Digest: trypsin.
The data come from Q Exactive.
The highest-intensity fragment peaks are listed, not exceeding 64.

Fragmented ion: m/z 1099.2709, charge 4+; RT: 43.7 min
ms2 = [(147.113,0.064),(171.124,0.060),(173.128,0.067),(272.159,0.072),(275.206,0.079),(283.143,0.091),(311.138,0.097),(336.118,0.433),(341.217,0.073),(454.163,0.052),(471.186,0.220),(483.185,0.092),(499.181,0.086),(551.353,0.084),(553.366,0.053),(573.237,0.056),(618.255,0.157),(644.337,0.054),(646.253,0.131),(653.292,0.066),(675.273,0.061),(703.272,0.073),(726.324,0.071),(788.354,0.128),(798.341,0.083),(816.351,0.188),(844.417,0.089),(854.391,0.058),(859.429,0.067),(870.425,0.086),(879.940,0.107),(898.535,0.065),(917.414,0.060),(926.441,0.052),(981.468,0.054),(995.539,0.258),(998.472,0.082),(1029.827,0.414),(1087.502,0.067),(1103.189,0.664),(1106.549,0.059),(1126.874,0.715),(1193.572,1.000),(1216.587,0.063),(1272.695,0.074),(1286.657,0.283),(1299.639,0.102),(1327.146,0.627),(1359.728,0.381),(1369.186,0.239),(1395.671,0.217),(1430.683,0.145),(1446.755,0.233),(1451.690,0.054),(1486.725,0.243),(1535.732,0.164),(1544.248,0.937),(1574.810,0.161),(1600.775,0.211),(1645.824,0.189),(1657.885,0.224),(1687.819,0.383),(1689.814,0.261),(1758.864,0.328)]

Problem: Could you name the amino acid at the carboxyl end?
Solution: Lysine, symbol K.

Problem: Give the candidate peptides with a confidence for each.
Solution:
1. YGDYFGITVAGYPEAHPDVIGENGLASNEAYQSDLEYLKK, very high

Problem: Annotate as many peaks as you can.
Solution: 147.113 is y1 | 272.159 is internal GIT | 275.206 is y2 | 283.143 is internal YF-CO | 311.138 is internal YF | 336.118 is b3 | 471.186 is a4 | 483.185 is internal GDYF | 499.181 is b4 | 551.353 is y4 | 618.255 is a5 | 646.253 is b5 | 675.273 is a6 | 703.272 is b6 | 788.354 is a7 | 798.341 is b7-H2O | 816.351 is b7 | 844.417 is y14^2+ | 879.940 is y15^2+ | 917.414 is b8 | 995.539 is y8 | 998.472 is b9-H2O | 1029.827 is y28^3+ | 1087.502 is b10 | 1103.189 is y30^3+ | 1126.874 is y31^3+ | 1193.572 is y33^3+ | 1286.657 is y10 | 1327.146 is y24^2+ | 1395.671 is y25^2+ | 1486.725 is y12 | 1535.732 is y28-NH3^2+ | 1544.248 is y28^2+ | 1600.775 is y13 | 1687.819 is y14 | 1689.814 is y31^2+ | 1758.864 is y15

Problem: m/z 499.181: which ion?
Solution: At m/z 499.181 the ion is b4, which denotes the first 4 residues (YGDY), charge 1+.

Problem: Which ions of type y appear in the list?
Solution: y1, y2, y4, y8, y10, y12, y13, y14, y15, y24, y25, y28, y30, y31 and y33.

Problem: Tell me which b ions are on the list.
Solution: b3, b4, b5, b6, b7, b8 and b10.

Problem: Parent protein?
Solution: Methylenetetrahydrofolate reductase (NADH) 2 (MTHFR2, O80585), residues 142 to 181; it is shared, with other genes numbering 3.